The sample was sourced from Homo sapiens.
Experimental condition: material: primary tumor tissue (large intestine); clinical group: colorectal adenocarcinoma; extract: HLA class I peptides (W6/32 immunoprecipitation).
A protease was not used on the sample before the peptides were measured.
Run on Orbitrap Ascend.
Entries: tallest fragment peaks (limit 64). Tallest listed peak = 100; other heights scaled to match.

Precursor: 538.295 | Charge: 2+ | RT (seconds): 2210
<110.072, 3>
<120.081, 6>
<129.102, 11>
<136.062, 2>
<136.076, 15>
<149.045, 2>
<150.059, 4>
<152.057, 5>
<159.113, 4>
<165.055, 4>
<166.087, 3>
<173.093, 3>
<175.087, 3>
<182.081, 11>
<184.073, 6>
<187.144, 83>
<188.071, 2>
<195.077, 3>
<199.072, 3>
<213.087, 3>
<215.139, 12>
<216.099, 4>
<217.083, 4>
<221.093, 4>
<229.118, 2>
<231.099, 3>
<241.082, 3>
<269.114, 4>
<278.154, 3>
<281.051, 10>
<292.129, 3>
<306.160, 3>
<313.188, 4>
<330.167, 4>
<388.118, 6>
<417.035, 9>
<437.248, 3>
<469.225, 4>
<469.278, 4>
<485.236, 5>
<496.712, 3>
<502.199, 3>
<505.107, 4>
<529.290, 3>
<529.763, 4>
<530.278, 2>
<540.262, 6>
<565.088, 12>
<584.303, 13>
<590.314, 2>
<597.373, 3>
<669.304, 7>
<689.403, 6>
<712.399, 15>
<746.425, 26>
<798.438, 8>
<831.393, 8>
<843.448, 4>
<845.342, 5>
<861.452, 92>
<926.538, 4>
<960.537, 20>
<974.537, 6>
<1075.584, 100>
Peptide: TIDGPSKVKM [secure]
Mods: none | Matched intensity: 58% | Bonds covered: 6 of 9 | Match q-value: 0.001 | Protein's organism: Homo sapiens | Measured neutral mass: 1074.575 Da | Order not shown by the fragments: P5-V8
Peak labels:
150.059 → y1
278.154 → y2
689.403 → y6
746.425 → y7
861.452 → y8
974.537 → y9
215.139 → b2
330.167 → b3
798.438 → b8
926.538 → b9
843.448 → y8-H2O
187.144 → a2
529.290 → p-H2O++
1075.584 → p
229.118 → internal-ID
313.188 → internal-PSK